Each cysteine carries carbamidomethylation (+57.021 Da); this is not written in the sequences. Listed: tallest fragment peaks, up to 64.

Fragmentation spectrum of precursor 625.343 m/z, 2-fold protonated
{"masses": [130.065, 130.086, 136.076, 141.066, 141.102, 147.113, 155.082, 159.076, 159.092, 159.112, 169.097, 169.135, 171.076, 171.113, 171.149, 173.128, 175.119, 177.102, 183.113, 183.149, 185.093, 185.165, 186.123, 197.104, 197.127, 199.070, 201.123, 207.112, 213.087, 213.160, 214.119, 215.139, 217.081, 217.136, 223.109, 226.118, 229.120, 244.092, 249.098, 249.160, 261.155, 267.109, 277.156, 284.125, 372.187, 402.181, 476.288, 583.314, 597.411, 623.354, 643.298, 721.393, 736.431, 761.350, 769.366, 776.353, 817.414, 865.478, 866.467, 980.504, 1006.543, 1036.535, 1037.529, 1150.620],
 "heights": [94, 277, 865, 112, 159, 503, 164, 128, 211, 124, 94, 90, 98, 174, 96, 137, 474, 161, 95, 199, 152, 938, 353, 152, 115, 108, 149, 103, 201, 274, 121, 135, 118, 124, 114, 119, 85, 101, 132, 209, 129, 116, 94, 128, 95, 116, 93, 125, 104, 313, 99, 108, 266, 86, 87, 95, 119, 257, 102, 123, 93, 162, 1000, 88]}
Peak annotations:
- 175.12: y1+
- 476.29: y4+
- 623.35: y5+
- 736.43: y6+
- 865.48: y7+
- 980.50: y8+
- 1037.53: y9+
- 1150.62: y10+
- 213.16: b2+
- 185.17: a2+
Shortlist:
1. VLGN[+0.9840]EIFTTVR	99%
Monoisotopic mass: 1248.6714 Da
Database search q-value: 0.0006
From protein: Pyruvate kinase (pykA1, Q1LR38)
Residues: 136-146
Neutral mass: 1248.671 Da
Order not shown by the fragments: T8-V10

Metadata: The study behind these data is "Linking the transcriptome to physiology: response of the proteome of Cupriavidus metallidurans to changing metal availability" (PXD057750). The specimen is from Cupriavidus metallidurans CH34. Recorded for this sample: medium: Tris-buffered mineral salt medium with sodium gluconate. The proteins were cleaved with trypsin. MS/MS on Orbitrap Exploris 480, fragmentation by HCD.